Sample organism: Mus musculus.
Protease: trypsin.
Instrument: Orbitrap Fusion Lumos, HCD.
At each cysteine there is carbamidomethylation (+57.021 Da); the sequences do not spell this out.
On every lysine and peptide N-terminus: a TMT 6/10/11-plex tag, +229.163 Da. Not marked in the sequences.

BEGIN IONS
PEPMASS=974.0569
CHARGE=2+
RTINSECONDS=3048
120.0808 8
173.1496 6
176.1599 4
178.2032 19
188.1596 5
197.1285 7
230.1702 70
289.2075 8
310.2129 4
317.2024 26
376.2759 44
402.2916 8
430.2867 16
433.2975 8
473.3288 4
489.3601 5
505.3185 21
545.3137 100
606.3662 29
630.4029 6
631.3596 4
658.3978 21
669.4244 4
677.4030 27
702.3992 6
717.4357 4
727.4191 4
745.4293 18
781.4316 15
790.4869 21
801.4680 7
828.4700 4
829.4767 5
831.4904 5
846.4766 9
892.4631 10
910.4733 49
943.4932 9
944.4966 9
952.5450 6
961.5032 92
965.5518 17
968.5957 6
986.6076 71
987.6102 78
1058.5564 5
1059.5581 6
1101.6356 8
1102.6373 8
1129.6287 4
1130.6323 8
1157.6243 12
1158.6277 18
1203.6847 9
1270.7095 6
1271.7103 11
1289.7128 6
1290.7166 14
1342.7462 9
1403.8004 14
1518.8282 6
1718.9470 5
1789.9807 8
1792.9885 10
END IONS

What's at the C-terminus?
Lysine (K).

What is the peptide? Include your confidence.
SLDLSTDPVLATEK
Estimated confidence: almost certain

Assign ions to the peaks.
376.2759 y1
505.3185 y2
606.3662 y3
677.4030 y4
790.4869 y5
986.6076 y7
1101.6356 y8
1289.7128 y10
317.2024 b1
430.2867 b2
545.3137 b3
658.3978 b4
745.4293 b5
846.4766 b6
961.5032 b7
1058.5564 b8
1157.6243 b9
1270.7095 b10
968.5957 y7-H2O
1271.7103 y10-H2O
727.4191 b5-H2O
828.4700 b6-H2O
943.4932 b7-H2O
289.2075 a1
402.2916 a2
630.4029 a4
717.4357 a5
1129.6287 a9
965.5518 prec-NH3^2
197.1285 internal PV
310.2129 internal PVL
230.1702 whole tag
944.4966 b7-H2O M+1
987.6102 y7 M+1
1059.5581 b8 M+1
1102.6373 y8 M+1

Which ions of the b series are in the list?
b1, b2, b3, b4, b5, b6, b7, b8, b9 and b10.

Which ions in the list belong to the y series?
y1, y2, y3, y4, y5, y7, y8 and y10.

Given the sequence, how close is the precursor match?
The theoretical value, m/z 974.0562, yields a relative error of +0.8 ppm.

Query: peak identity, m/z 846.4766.
m/z 846.4766 is due to b6, that is, the first 6 residues (SLDLST), charge 1+.